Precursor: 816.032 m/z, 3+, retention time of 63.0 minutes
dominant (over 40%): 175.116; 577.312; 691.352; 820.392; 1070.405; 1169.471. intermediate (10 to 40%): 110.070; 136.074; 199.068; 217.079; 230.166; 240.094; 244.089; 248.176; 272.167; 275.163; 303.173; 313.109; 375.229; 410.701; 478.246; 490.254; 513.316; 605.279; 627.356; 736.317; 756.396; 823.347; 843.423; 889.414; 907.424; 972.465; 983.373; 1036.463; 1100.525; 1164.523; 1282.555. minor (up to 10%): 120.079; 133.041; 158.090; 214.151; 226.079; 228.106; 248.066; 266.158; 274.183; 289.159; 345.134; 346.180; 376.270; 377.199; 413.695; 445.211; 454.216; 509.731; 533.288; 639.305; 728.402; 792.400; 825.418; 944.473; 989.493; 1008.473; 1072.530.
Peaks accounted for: y1 at 175.116, y2 at 274.183, y3 at 375.229, y4 at 490.254, y5 at 605.279, y6 at 736.317, y7 at 823.347, y8 at 983.373, y9 at 1070.405, y10 at 1169.471, y11 at 1282.555, b1 at 377.199, b2 at 478.246, b3 at 577.312, b4 at 691.352, b5 at 820.392, b6 at 907.424, b7 at 1036.463, b8 at 1164.523, y1-17 at 158.090, b3-64 at 513.316, b4-64 at 627.356, b5-64 at 756.396, b6-64 at 843.423, b6-18 at 889.414, b7-64 at 972.465, b8-64 at 1100.525, a5 at 792.400, a7 at 1008.473, internal ES-18 at 199.068, internal ES at 217.079, internal NE-18 at 226.079, internal NE at 244.089, internal SC[Carbamidomethyl] at 248.066, internal SEQ at 345.134, imm C(cam) at 133.041, cleaved tag at 230.166
Peptide call: [TMT6plex]-M[Oxidation]TVNESEQLVSC[Carbamidomethyl]SMDDTVR
How sure: confident, 99%
Monoisotopic mass: 2445.1025 Da; Explained intensity: 77%; Cleavages seen: 18 of 18; Protein match: WD repeat-containing protein 1 (Wdr1, O88342); Residues: 371-389; Species: Mus musculus; Precursor neutral mass: 2445.074 Da

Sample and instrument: The biological source of the sample is Mus musculus. Sample conditions: run type: fraction series; material: striatum; mixed conditions: vehicle + L-dopa and sitagliptin + L-dopa; fraction: fraction 03. The enzyme used for digestion was trypsin. Setup: Orbitrap Exploris 240, HCD.